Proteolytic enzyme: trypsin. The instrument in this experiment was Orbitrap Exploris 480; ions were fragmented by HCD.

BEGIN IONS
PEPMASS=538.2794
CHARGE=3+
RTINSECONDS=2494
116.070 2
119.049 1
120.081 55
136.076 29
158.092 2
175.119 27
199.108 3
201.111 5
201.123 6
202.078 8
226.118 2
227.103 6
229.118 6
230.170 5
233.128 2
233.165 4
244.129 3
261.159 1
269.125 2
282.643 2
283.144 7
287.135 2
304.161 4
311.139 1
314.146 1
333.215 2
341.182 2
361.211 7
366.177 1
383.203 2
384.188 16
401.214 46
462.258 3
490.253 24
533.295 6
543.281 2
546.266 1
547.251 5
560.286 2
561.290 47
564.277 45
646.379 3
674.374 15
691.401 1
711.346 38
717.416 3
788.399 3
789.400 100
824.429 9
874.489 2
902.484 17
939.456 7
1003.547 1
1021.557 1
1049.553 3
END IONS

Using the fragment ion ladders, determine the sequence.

Charge 3+ and m/z 538.2794 put the neutral mass of the precursor at 1611.816 Da.

y ions: C-terminus first, starting mass water plus a proton (19.018):
y1 175.119: +156.101 = R
y2 304.161: +129.042 = E
y3 401.214: +97.053 = P
y4 564.277: +163.063 = Y
y5 711.346: +147.069 = F
y6 824.429: +113.083 = L/I
y7 939.456: +115.027 = D
Intact peptide (MH+) less the final y ion: 673.37 = residues left unassigned

b series (read from the N-terminus; start 1.007, a proton):
b1 361.211: +360.204 = M with the terminal +229.16
b2 490.253: +129.042 = E
b3 561.290: +71.037 = A
b4 674.374: +113.084 = L/I
b5 789.400: +115.026 = D
b6 902.484: +113.084 = L/I
b7 1049.553: +147.069 = F

Assigned peptide (tmt)-MEALDLFYPER, theoretical mass 1611.817 Da. These steps cannot tell L from I.

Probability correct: 99%
Peak identities:
175.12  y1
304.16  y2
401.21  y3
201.11  y3 2+
564.28  y4
282.64  y4 2+
711.35  y5
824.43  y6
939.46  y7
361.21  b1
490.25  b2
561.29  b3
674.37  b4
789.40  b5
902.48  b6
1049.55  b7
158.09  y1-NH3
287.14  y2-NH3
383.20  y3-H2O
384.19  y3-NH3
546.27  y4-H2O
547.25  y4-NH3
543.28  b3-H2O
333.22  a1
462.26  a2
533.30  a3
646.38  a4
874.49  a6
1021.56  a7
199.11  int. PE-CO
201.12  int. LD-CO
227.10  int. PE
229.12  int. LD
233.17  int. LF-CO
261.16  int. LF
283.14  int. FY-CO
311.14  int. FY
120.08  F immonium
136.08  Y immonium
230.17  tag ion